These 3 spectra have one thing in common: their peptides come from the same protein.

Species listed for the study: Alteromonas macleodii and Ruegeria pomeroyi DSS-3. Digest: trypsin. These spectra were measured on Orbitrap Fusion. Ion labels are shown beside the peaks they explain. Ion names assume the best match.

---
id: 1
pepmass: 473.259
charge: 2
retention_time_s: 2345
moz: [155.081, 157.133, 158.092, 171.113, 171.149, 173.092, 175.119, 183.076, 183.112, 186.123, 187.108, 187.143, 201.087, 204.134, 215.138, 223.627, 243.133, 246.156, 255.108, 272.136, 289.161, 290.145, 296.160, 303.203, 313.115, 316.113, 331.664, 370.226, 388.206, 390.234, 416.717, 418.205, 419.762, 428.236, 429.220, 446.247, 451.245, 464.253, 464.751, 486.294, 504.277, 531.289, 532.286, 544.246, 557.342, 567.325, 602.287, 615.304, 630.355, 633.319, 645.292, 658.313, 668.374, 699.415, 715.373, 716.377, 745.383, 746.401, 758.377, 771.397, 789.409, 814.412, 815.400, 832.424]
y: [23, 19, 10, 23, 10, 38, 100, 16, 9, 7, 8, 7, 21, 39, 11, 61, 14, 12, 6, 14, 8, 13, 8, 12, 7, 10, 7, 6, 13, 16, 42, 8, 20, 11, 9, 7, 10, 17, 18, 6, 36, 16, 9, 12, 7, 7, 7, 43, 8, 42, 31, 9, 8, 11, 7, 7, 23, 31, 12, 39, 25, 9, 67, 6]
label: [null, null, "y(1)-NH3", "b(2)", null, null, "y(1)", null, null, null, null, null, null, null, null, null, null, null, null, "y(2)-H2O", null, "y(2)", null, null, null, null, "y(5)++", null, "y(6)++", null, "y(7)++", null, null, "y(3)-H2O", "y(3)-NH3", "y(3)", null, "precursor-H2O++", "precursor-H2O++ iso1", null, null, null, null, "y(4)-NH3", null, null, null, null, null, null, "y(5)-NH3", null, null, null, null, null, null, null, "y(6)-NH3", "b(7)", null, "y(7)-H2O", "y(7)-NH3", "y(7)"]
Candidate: IGLTDRDR
ID confidence: confident
Competing matches: none

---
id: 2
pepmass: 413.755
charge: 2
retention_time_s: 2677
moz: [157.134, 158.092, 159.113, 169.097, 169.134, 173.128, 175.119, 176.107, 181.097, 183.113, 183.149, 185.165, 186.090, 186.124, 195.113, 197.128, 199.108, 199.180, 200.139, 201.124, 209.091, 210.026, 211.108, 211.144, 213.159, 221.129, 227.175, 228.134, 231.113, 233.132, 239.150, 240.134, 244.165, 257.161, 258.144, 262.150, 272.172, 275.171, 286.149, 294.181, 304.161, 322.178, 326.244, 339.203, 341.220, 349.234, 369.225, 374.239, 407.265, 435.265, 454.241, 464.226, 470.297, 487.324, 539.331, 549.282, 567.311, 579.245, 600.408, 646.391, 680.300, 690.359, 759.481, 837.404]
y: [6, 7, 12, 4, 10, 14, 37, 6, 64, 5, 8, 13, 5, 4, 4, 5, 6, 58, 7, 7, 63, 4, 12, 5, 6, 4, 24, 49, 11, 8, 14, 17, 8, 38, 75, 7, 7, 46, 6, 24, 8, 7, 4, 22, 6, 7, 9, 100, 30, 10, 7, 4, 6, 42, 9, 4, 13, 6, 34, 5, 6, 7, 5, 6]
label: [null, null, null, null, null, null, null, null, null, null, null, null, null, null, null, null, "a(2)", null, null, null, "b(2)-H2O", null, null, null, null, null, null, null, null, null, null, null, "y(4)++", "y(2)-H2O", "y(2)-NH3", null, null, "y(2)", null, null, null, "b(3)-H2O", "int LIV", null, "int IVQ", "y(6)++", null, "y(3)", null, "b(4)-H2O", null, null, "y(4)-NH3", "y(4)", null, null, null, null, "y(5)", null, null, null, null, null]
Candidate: EPLIVQK
ID confidence: confident
Competing matches: none

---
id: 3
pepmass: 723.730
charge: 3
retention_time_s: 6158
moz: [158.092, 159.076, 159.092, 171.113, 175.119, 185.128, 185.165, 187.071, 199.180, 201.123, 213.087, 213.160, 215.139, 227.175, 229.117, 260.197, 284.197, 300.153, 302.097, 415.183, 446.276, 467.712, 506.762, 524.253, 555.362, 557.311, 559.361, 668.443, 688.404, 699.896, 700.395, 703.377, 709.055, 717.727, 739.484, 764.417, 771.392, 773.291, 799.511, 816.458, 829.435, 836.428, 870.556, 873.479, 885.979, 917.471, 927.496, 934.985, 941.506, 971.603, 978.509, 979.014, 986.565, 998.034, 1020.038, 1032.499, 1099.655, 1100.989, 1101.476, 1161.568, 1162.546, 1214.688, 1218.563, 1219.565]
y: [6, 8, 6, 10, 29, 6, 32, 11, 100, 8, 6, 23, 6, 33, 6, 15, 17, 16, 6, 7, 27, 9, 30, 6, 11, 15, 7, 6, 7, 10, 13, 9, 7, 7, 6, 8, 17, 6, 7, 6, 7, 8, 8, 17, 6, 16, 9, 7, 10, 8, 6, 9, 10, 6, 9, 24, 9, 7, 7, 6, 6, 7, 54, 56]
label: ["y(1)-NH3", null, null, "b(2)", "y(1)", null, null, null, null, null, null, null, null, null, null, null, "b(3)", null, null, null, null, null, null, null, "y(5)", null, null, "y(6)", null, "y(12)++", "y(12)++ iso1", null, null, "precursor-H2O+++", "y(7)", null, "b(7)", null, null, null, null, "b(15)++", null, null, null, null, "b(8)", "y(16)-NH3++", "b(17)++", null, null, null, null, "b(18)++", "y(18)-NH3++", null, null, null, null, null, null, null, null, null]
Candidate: IGLTDRDREIC(+57.02)TAIGPLLR
ID confidence: confident
Competing matches: none
Another precursor seems to contribute: LLGEDGGDEIWLK (2+, m/z 722.87): b(2) 227.175, y(2) 260.197, y(3) 446.276, y(4) 559.361, y(5) 688.404, y(8) 917.471, y(9) 1032.499, y(11) 1218.563

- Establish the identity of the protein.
  Glutathione synthetase (gshB, Q5LWE1, Ruegeria pomeroyi).

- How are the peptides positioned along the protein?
  EPLIVQK (191-197), IGLTDRDR (242-249), IGLTDRDREICTAIGPLLR (242-260).

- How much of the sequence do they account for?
  8%, that is 26 of 310 residues.